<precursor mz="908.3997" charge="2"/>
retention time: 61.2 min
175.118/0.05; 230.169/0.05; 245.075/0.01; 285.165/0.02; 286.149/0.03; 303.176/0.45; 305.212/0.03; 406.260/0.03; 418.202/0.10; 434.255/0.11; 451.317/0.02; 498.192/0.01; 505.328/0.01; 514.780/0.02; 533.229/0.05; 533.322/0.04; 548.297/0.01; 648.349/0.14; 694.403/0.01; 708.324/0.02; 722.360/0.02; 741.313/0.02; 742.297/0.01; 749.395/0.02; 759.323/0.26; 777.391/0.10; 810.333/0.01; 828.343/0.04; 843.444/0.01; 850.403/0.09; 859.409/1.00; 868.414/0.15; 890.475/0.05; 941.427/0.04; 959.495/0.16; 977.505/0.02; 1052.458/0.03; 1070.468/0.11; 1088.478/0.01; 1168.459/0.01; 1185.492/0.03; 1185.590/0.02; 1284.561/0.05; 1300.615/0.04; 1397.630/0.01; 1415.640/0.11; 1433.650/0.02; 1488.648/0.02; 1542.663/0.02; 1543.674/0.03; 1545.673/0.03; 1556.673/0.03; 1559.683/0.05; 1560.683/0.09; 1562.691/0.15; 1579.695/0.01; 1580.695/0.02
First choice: [TMTpro]-EVDEIS[Phospho]PEDDQR (prob. 99%)
Monoisotopic mass: 1814.7896 Da | Precursor error: -2.6 ppm | Matched intensity: 76% | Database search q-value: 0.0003 | Precursor neutral mass: 1814.785 Da | Order not fixed by the main ion series: P7-E8
Peak annotations:
175.118/0.05 y1; 230.169/0.05 unknown; 245.075/0.01 DE internal; 285.165/0.02 y2-H2O; 286.149/0.03 y2-NH3; 303.176/0.45 y2; 305.212/0.03 cleaved tag; 406.260/0.03 a1; 418.202/0.10 y3; 434.255/0.11 b1; 451.317/0.02 unknown; 498.192/0.01 unknown; 505.328/0.01 a2; 514.780/0.02 unknown; 533.229/0.05 y4; 533.322/0.04 b2; 548.297/0.01 unknown; 648.349/0.14 b3; 694.403/0.01 unknown; 708.324/0.02 unknown; 722.360/0.02 unknown; 741.313/0.02 y6-H2O; 742.297/0.01 y6-NH3; 749.395/0.02 a4; 759.323/0.26 y6; 777.391/0.10 b4; 810.333/0.01 unknown; 828.343/0.04 y7-H3PO4; 843.444/0.01 unknown; 850.403/0.09 unknown; 859.409/1.00 precursor-H3PO4++; 868.414/0.15 unknown; 890.475/0.05 b5; 941.427/0.04 y8-H3PO4; 959.495/0.16 b6-H3PO4; 977.505/0.02 unknown; 1052.458/0.03 unknown; 1070.468/0.11 y9-H3PO4; 1088.478/0.01 unknown; 1168.459/0.01 unknown; 1185.492/0.03 y10-H3PO4; 1185.590/0.02 b8-H3PO4; 1284.561/0.05 y11-H3PO4; 1300.615/0.04 b9-H3PO4; 1397.630/0.01 unknown; 1415.640/0.11 b10-H3PO4; 1433.650/0.02 unknown; 1488.648/0.02 unknown; 1542.663/0.02 unknown; 1543.674/0.03 unknown; 1545.673/0.03 unknown; 1556.673/0.03 unknown; 1559.683/0.05 unknown; 1560.683/0.09 unknown; 1562.691/0.15 unknown; 1579.695/0.01 unknown; 1580.695/0.02 unknown

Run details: Sample conditions: fraction: 1. Protease: trypsin. These are HCD spectra.